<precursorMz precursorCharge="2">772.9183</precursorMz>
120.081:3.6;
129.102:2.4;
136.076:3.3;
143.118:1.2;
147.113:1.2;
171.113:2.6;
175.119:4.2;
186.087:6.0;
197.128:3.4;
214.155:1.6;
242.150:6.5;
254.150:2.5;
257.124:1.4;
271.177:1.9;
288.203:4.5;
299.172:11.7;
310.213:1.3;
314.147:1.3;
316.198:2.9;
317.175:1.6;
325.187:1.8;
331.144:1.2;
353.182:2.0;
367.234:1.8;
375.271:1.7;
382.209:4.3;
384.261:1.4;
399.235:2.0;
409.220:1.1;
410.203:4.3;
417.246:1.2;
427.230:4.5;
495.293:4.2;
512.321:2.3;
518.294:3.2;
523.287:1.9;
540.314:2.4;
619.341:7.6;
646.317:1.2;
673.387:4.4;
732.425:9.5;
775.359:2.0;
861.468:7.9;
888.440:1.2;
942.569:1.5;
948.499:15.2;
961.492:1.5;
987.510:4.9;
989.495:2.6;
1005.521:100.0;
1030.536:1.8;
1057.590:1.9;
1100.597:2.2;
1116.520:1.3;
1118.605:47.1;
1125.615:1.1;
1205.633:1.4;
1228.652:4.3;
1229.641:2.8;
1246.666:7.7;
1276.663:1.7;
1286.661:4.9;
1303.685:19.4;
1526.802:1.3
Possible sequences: {"GALGQIGSELTTELR": "99%"}
Elemental formula: C65H113N19O24; Error: +0.9 ppm; Backbone bonds with an ion: 12 of 14; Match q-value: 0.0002; Specificity: one end was not made by the enzyme; Order not fixed by the main ion series: G1-L3
Identified fragments: y9 = 1005.521, y10 = 1118.605, y12 = 1303.685, y8 = 948.499, b4 = 299.172, y6 = 732.425, y7 = 861.468, y11 = 1246.666, y5 = 619.341, b3 = 242.150, internal GQ = 186.087, y9-H2O = 987.510, y12-NH3 = 1286.661, y2 = 288.203, b5 = 427.230, b5-NH3 = 410.203, y11-H2O = 1228.652, y1 = 175.119, y4 = 518.294, y11-NH3 = 1229.641, internal LG = 171.113, b6 = 540.314, a6 = 512.321, y10-H2O = 1100.597, y3-H2O = 399.235, y2-NH3 = 271.177, b6-NH3 = 523.287, a3 = 214.155, internal LG-CO = 143.118, y3 = 417.246, b5-H2O = 409.220

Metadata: The peptides result from digestion with trypsin. What were the spectra measured on? Orbitrap Exploris 480.